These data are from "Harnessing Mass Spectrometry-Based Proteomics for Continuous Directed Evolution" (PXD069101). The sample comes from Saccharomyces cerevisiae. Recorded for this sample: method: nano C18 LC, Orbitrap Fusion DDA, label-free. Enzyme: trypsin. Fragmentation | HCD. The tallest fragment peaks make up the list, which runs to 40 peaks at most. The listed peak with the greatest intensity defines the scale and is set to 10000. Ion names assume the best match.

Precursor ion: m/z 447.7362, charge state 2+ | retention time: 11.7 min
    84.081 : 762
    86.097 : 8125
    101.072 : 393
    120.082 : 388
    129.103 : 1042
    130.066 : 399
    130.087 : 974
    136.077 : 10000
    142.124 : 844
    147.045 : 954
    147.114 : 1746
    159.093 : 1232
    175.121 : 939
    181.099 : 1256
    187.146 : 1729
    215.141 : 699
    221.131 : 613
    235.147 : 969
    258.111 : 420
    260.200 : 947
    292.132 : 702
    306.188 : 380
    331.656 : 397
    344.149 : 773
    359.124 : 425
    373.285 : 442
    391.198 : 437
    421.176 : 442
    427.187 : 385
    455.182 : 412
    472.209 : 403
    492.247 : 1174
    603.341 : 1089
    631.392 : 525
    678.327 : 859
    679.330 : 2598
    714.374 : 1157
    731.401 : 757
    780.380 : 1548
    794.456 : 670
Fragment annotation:
ion	m/z
imm K-NH3	84.08
imm L/I	86.10
imm Q	101.07
y1-H2O	129.10
y1-NH3	130.09
imm Y	136.08
y1	147.11
y2	260.20
b2	292.13
DDL internal	344.15
QDD internal	359.12
y3	373.29
QDDL internal	472.21
y5	603.34
y6-NH3	714.37
y6	731.40
Suggested sequence: YQDDLIK
Confidence: 0.99
Next best: none found
Chemical formula: C40H63N9O14
Precursor error: +9.4 ppm
Matched intensity: 59%
Protein match: Hsp90 co-chaperone HCH1 (HCH1, P53834)
Position in protein: 139-145
Species: Saccharomyces cerevisiae
Observed mass: 893.458 Da